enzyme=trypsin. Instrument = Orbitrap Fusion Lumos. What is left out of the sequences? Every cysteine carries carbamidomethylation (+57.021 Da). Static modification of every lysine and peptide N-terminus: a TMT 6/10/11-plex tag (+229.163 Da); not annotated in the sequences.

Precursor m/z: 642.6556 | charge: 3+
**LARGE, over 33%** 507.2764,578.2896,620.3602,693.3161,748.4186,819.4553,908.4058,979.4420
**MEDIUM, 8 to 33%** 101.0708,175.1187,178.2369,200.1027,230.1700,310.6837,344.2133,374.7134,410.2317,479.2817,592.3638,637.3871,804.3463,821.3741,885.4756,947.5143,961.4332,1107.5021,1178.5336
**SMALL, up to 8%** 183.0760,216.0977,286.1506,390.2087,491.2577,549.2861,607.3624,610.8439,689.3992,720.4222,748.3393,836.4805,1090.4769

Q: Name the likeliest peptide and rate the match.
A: NYLQAQASQDSTSQR
Estimated probability: 99%
Also possible: nothing close

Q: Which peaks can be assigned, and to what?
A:
101.0708 immonium Q
175.1187 y1
200.1027 int QA
216.0977 int SQ
230.1700 tag ion
286.1506 y2-NH3
344.2133 b1
390.2087 y3
479.2817 a2
491.2577 y4
507.2764 b2
578.2896 y5
592.3638 a3
620.3602 b3
693.3161 y6
720.4222 a4
748.4186 b4
804.3463 y7-NH3
819.4553 b5
821.3741 y7
908.4058 y8
947.5143 b6
961.4332 y9-H2O
979.4420 y9
1090.4769 y10-NH3
1107.5021 y10
1178.5336 y11

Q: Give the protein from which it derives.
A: Acyl-coenzyme A oxidase (ACOX2, A0ABI7YSE2), residues 454 to 468.

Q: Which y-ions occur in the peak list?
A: y1, y3, y4, y5, y6, y7, y8, y9, y10 and y11.

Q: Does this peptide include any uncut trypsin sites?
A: It has none.